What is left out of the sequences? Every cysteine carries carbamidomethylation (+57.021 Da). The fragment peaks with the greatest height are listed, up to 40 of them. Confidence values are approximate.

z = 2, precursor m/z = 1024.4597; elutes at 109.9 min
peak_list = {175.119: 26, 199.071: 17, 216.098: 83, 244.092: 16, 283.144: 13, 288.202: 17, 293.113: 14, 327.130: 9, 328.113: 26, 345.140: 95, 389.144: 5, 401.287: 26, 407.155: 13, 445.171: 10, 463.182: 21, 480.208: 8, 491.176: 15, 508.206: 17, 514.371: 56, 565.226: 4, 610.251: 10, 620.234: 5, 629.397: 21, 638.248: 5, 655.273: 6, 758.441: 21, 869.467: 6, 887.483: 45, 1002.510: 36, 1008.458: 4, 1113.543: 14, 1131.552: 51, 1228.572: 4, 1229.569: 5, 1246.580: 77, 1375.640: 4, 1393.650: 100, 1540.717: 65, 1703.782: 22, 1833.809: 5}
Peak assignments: y1 +R = 175.119; y2 +I = 288.202; y3 +I = 401.287; y4 +I = 514.371; y5 +D = 629.397; y6 +E = 758.441; y7 +E = 887.483; y8 +D = 1002.510; y9 +E = 1131.552; y10 +D = 1246.580; y11 +F = 1393.650; y12 +F = 1540.717; y13 +Y = 1703.782; b2 +TN = 216.098; b3 +E = 345.140; b4 +Y = 508.206; b5 +F = 655.273; y7-H2O = 869.467; y9-H2O = 1113.543; y10-H2O = 1228.572; y11-H2O = 1375.640; b2-NH3 = 199.071; b3-H2O = 327.130; b3-NH3 = 328.113; b4-NH3 = 491.176; b5-NH3 = 638.248; a4 = 480.208; internal NE = 244.092; internal EY = 293.113; internal NEY-H2O = 389.144; internal NEY = 407.155; y10-H2O 13C = 1229.569
Call: TNEYFFDEDEEDIIIR - secure
Modifications: none; Elemental formula: C91H130N20O34; Theoretical neutral mass: 2046.9058 Da; Protein match: Complement C3 (LOC106569365, A0A1S3LZ12); Location: 738-753; Taxon: Salmo salar; Observed mass: 2046.905 Da; Residues whose order the peaks leave open: T1-N2

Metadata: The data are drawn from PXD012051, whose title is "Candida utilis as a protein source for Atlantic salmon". The sample derives from Salmo salar. The sample: material: blood plasma. Protease used: trypsin. The instrument used was Q Exactive.